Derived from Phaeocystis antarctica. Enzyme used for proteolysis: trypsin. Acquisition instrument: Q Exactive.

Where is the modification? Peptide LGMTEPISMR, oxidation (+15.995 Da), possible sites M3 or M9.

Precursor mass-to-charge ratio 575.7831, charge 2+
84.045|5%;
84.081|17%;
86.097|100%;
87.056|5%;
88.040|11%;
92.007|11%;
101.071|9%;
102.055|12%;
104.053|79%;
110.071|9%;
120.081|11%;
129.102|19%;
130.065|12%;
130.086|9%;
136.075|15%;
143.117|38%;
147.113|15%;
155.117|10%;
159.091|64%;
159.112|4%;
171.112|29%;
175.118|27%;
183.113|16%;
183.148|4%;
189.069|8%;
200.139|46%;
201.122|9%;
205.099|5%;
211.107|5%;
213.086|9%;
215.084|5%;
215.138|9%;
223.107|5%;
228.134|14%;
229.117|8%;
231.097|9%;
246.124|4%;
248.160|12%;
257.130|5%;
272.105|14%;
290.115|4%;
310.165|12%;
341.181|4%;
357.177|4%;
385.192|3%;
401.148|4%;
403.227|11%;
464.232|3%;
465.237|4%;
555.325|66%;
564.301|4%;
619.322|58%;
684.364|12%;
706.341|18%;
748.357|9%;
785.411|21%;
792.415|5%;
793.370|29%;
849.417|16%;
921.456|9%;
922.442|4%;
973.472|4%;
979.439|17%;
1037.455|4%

When tested against y5^2 at 310.165, y5 at 619.322 and y7 at 849.417, the placement at M9 holds and the placement at M3 does not. Site assignment: M9 (LGMTEPISM(+15.99)R).

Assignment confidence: very high, 99%
Matched peaks: {"86.097": "imm(L/I)", "104.053": "imm(M)", "555.325": "y5-CH4SO", "619.322": "y5", "143.117": "a2", "171.112": "b2", "175.118": "y1", "785.411": "y7-CH4SO", "849.417": "y7", "272.105": "internal GMT-H2O", "684.364": "y6-CH4SO", "102.055": "imm(E)", "310.165": "y5^2", "748.357": "y6", "84.045": "imm(E-H2O)", "973.472": "y9-CH4SO", "290.115": "internal GMT", "385.192": "b4-H2O"}